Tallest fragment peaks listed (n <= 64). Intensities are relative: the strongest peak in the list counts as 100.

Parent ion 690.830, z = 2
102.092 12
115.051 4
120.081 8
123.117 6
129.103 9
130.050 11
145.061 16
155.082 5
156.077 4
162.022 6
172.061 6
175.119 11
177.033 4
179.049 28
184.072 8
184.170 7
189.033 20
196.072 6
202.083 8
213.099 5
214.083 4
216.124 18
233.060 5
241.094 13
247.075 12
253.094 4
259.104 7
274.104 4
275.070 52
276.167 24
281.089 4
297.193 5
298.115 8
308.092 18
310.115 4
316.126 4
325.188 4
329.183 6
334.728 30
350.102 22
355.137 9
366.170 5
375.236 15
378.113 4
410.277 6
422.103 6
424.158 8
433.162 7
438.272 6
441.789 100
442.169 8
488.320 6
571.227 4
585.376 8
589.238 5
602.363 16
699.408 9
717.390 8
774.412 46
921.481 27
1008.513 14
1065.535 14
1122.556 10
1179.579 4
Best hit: GGSGGGSFGDNLVTR
Chance of being right: 99%
Modified residues: none; Molecular formula: C56H89N19O22; Intensity explained: 36%; Cleavages seen: 13 of 14; Observed mass: 1379.645 Da
Peak assignments: 115.051 is b2, 120.081 is imm F, 175.119 is y1, 184.072 is b3-H2O, 202.083 is b3, 241.094 is b4-H2O, 259.104 is b4, 276.167 is y2, 298.115 is b5-H2O, 316.126 is b5, 355.137 is b6-H2O, 375.236 is y3, 442.169 is b7-H2O, 488.320 is y4, 589.238 is b8-H2O, 602.363 is y5, 717.390 is y6, 774.412 is y7, 921.481 is y8, 1008.513 is y9, 1065.535 is y10, 1122.556 is y11, 1179.579 is y12

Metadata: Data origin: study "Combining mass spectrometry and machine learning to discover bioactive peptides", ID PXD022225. The sample was taken from Mus musculus. Sample conditions: material: liver; strain: C57BL/KS; genotype: Lepr db/+; health: lean control; time: age 15 weeks. Which protease was used? None; the peptides were measured undigested. Fragmentation was carried out by HCD.